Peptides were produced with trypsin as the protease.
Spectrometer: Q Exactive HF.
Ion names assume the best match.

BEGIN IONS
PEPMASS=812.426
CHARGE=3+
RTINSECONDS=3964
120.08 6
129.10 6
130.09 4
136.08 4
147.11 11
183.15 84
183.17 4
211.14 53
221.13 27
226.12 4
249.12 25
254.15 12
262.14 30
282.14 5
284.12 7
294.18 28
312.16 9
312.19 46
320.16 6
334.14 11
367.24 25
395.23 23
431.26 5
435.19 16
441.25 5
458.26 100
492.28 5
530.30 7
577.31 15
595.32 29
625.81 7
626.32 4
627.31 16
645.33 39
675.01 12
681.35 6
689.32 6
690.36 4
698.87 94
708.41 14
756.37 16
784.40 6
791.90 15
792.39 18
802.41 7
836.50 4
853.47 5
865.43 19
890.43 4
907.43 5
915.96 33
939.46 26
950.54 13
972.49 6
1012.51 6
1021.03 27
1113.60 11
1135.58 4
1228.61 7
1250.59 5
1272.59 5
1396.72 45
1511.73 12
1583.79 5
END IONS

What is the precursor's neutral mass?
Mass (neutral) 2434.256 Da, computed as (m/z − 1.00728) × 3.

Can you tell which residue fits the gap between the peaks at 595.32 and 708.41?
The peaks are 113.09 apart, matching leucine or isoleucine (L/I) with residue mass 113.08.

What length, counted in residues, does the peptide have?
It contains 22 residues.

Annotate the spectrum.
458.26 = y4 | 698.87 = y12^2 | 183.15 = int. LP-CO | 211.14 = int. LP | 312.19 = int. PLT | 1396.72 = y12 | 645.33 = int. PLTFAD | 915.96 = y16^2 | 262.14 = y2 | 595.32 = y5 | 294.18 = int. PLT-H2O | 221.13 = int. TF-CO | 1021.03 = y18^2 | 249.12 = int. TF | 367.24 = a4 | 395.23 = b4 | 865.43 = y15^2 | 792.39 = y14^2+i | 435.19 = int. TFAD | 756.37 = y13^2 | 791.90 = y14^2 | 577.31 = y5-H2O | 708.41 = y6 | 950.54 = y8 | 254.15 = a3 | 1511.73 = y13 | 1113.60 = y9 | 334.14 = int. FAD | 147.11 = y1 | 312.16 = int. PVD | 284.12 = int. ADP | 530.30 = int. PLTFA | 129.10 = y1-H2O | 1012.51 = y18-NH3^2 | 120.08 = imm F | 689.32 = int. PADYNK | 972.49 = y17^2 | 320.16 = int. TFA | 282.14 = b3 | 853.47 = b8 | 907.43 = y16-NH3^2 | 492.28 = b5 | 136.08 = imm Y | 690.36 = y12-NH3^2 | 836.50 = y7 | 130.09 = y1-NH3

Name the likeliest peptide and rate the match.
#1 [Gln->pyro-Glu]-QGLLPLTFADPADYNKIHPVDK (prob. 0.99)

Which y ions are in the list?
y1, y2, y4, y5, y6, y7, y8, y9, y12, y13, y14, y15, y16, y17 and y18.

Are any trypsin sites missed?
Missed cleavage count: 1; located after K16.